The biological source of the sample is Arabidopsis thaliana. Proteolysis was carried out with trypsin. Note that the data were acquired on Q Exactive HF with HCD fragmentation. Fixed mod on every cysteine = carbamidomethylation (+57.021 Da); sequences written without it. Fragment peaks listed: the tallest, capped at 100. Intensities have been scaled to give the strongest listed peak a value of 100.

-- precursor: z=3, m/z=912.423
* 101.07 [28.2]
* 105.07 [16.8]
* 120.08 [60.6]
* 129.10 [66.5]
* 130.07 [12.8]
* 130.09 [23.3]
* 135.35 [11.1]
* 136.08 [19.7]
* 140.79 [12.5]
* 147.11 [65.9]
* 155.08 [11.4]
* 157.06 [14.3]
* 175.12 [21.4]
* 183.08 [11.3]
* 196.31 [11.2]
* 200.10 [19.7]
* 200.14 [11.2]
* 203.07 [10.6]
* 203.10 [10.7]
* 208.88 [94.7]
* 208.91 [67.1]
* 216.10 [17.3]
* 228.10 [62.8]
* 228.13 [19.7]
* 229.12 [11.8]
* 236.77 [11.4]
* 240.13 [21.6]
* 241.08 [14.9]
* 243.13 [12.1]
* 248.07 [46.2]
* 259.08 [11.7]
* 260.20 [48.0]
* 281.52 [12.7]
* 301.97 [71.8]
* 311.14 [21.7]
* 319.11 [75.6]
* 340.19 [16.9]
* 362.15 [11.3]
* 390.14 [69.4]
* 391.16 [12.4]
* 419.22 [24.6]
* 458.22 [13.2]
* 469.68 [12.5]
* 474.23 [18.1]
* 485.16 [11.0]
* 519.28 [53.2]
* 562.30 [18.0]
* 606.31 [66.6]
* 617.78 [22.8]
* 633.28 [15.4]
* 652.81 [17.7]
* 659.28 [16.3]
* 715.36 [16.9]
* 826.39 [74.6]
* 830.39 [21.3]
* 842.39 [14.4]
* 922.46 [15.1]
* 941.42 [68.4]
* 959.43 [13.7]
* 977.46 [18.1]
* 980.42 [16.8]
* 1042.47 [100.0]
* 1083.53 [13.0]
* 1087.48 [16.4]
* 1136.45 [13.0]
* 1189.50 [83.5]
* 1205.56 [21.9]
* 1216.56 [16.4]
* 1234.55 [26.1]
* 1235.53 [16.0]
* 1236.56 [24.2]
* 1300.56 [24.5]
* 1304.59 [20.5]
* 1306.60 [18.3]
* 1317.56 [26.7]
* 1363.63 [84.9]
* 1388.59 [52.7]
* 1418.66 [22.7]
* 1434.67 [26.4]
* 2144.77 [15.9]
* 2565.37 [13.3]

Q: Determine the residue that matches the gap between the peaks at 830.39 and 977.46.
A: Between the peaks lies a gap of 147.07, matching phenylalanine (F), for which the residue mass is 147.07.

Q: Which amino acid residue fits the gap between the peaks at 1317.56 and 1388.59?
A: For a gap of 71.03, the match is alanine (A), with residue mass 71.04.

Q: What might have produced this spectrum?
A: EKTENLDFQELAQM(+15.99)TDGYSGSDLK
Probability: 90%

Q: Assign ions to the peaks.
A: {"immonium Q": 101.07, "immonium F": 120.08, "y1-H2O": 129.10, "y1-NH3": 130.09, "immonium Y": 136.08, "y1": 147.11, "internal-AQ": 200.10, "internal-NL-CO": 200.14, "internal-SD": 203.07, "internal-NL": 228.13, "internal-LD": 229.12, "b2-H2O": 240.13, "internal-EL": 243.13, "y2": 260.20, "internal-TENL": 458.22, "y5": 519.28, "y6": 606.31, "b10²⁺": 617.78, "y12²⁺": 659.28, "b6": 715.36, "y8": 826.39, "b7": 830.39, "y9": 941.42, "b8-H2O": 959.43, "b8": 977.46, "y10": 1042.47, "b9-H2O": 1087.48, "y11": 1189.50, "b10-H2O": 1216.56, "b10": 1234.55, "y12-NH3": 1300.56, "y12": 1317.56, "y13": 1388.59, "b12": 1418.66}